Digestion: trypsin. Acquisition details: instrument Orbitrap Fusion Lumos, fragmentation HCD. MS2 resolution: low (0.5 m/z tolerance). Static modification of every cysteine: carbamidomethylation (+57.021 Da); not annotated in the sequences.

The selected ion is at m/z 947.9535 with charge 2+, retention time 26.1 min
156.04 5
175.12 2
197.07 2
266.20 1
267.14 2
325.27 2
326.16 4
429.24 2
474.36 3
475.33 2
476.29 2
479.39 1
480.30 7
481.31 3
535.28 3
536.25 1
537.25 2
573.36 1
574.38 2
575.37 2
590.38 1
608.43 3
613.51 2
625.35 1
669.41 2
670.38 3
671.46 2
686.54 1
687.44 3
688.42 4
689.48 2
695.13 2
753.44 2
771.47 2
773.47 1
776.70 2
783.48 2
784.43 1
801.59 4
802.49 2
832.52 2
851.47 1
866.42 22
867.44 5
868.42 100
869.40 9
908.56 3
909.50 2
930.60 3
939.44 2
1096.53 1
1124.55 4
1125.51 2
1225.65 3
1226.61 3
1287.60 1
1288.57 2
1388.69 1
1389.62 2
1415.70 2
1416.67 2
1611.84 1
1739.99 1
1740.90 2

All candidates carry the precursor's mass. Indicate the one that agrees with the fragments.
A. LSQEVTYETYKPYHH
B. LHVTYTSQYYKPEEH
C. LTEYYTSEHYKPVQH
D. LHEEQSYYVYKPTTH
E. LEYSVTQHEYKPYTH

Option C: LTEYYTSEHYKPVQH. Matched fragment ions of the b and y series: 6 for A, 6 for B, 16 for C, 3 for D and 5 for E.

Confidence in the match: 0.99
Peak annotations: y1 at 156.04; b2-H2O at 197.07; y2-H2O at 266.20; y2-NH3 at 267.14; b3-H2O at 326.16; y4 at 480.30; y4 M+1 at 481.31; y5 at 608.43; b5 at 670.38; y11++ at 695.13; y12++ at 776.70; y7 at 908.56; y10 at 1225.65; y10 M+1 at 1226.61; b10 at 1287.60; b11 at 1415.70; b11 M+1 at 1416.67; b13 at 1611.84